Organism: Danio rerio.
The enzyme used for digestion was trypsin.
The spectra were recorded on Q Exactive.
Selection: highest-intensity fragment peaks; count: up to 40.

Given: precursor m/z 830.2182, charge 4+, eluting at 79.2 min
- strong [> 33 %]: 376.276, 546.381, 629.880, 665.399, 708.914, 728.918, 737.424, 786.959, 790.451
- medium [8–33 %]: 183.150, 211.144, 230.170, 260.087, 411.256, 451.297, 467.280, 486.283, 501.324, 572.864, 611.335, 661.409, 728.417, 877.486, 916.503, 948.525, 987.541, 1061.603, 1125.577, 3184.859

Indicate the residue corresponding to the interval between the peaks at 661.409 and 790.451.
gap=129.042; residue=glutamate (E); residue mass=129.043

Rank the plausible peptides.
(tmt)-K(tmt)GGTVTAANASGVSDGAAAVIIASEDAVK(tmt)
Certainty: 0.99

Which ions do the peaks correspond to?
cleaved tag = 230.170 | int. SDG = 260.087 | y1 = 376.276 | b5^2 = 451.297 | y3 = 546.381 | b8^2 = 572.864 | b9^2 = 629.880 | y4 = 661.409 | b10^2 = 665.399 | b11^2 = 708.914 | b12-18^2 = 728.417 | b12-17^2 = 728.918 | b12^2 = 737.424 | b13^2 = 786.959 | y5 = 790.451 | y6 = 877.486 | b16^2 = 916.503 | y7 = 948.525 | b18^2 = 987.541 | y8 = 1061.603

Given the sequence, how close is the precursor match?
Calculation gives m/z 830.2184, hence an error of -0.3 ppm.